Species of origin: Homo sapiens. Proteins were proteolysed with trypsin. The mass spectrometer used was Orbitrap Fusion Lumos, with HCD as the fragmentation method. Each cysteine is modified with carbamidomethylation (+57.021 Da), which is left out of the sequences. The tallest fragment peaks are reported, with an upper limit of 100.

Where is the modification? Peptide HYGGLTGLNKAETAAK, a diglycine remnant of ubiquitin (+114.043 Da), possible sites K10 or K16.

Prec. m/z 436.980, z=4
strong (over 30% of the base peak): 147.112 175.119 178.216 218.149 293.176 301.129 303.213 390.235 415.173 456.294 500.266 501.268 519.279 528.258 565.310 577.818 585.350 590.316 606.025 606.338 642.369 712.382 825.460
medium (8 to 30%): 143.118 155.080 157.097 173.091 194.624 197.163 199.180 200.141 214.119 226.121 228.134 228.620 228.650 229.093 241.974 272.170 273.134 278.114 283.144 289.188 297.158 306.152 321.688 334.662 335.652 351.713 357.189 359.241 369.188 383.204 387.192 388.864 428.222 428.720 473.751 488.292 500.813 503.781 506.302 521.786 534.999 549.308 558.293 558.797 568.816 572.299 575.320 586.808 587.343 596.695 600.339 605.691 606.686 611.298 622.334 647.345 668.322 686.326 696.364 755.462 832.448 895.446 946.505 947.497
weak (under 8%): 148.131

What is seen for y4 at 390.235, y5 at 519.279 and y6 at 590.316 fits K10 and does not fit K16. The modification resides on K10; written in full, HYGGLTGLNK[+114.0429]AETAAK.

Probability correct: 0.99
Peak labels: 147.112: y1, 218.149: y2, 289.188: y3, 390.235: y4, 519.279: y5, 590.316: y6, 832.448: y7, 946.505: y8, 473.751: y8^2, 558.797: y10^2, 301.129: b2, 415.173: b4, 528.258: b5, 686.326: b7, 200.141: y2-H2O, 501.268: y5-H2O, 572.299: y6-H2O, 521.786: y9-NH3^2, 611.298: b6-H2O, 306.152: b6-H2O^2, 668.322: b7-H2O, 334.662: b7-H2O^2, 895.446: b9-H2O, 273.134: a2, 228.134: internal-GGL, 278.114: internal-YGG